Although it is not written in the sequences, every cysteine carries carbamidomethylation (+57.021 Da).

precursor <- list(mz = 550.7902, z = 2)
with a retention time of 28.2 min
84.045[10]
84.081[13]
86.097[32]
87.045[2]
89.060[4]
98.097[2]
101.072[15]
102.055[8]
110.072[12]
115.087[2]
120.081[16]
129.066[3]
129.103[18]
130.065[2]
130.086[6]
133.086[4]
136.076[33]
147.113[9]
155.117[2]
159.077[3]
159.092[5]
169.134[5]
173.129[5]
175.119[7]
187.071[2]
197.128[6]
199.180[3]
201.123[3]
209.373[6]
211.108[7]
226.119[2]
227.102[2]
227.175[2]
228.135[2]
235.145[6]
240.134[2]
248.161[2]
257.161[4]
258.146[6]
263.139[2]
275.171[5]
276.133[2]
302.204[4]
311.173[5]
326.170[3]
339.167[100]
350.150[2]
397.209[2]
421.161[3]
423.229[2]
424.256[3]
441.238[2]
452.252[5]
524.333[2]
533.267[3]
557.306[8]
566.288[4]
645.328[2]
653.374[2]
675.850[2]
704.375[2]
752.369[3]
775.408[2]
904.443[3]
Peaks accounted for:
175.12 → y1 +R
557.31 → y5
704.38 → y6 +F
775.41 → y7 +A
904.44 → y8 +E
197.13 → b2 +[Delta:H(2)C(2)]-VA
326.17 → b3 +E
397.21 → b4 +A
98.10 → a1
169.13 → a2
84.05 → Imm-E-H2O
102.06 → Imm-E
120.08 → Imm-F
Candidates:
  [Delta:H(2)C(2)]-VAEAFPSPTR	0.40

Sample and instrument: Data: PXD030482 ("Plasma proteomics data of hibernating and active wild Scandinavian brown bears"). Organism: Ursus arctos arctos. Experimental condition: material: blood plasma (EDTA); extract: 50K MWCO filter permeate. Enzymatic digestion was performed using trypsin. The mass spectrometer used was Q Exactive HF, with HCD as the fragmentation method.